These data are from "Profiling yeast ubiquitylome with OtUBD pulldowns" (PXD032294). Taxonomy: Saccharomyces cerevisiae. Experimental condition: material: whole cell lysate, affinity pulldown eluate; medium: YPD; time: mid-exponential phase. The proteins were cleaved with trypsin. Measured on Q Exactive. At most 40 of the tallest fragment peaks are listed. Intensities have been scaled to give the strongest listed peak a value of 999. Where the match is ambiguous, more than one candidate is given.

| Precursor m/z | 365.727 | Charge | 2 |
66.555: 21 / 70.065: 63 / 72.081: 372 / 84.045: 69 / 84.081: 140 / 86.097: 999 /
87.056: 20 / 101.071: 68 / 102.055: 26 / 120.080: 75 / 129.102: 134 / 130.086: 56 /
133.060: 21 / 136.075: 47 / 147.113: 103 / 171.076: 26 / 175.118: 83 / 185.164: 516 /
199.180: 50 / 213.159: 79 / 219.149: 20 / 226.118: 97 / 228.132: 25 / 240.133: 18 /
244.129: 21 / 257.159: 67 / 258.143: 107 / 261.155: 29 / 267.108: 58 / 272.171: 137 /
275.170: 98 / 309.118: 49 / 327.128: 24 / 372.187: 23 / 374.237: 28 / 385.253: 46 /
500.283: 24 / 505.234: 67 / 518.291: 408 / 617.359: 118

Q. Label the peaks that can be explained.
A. 86.097 immonium L/I; 185.164 a2; 518.291 y5; 72.081 immonium V; 84.081 immonium K-NH3; 129.102 y1-H2O; 617.359 y6; 258.143 y2-NH3; 147.113 y1; 275.170 y2; 226.118 int(VGS-H2O); 213.159 b2; 84.045 immonium Q-NH3; 101.071 immonium Q; 257.159 y2-H2O; 130.086 y1-NH3; 374.237 y3; 228.132 int(VQ); 500.283 y5-H2O; 372.187 int(GSVQ); 244.129 int(VGS)

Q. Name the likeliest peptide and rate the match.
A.
- LVGSVQK (99%)

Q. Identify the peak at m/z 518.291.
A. The identity of the m/z 518.291 peak is y5: the last 5 residues (GSVQK), charge 1+.

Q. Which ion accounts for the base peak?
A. m/z 86.097, ion immonium L/I, the immonium ion of leucine or isoleucine.

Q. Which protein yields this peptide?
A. Lipid droplet-associated triacylglycerol lipase (YPR147C, Q06522), residues 124 to 130.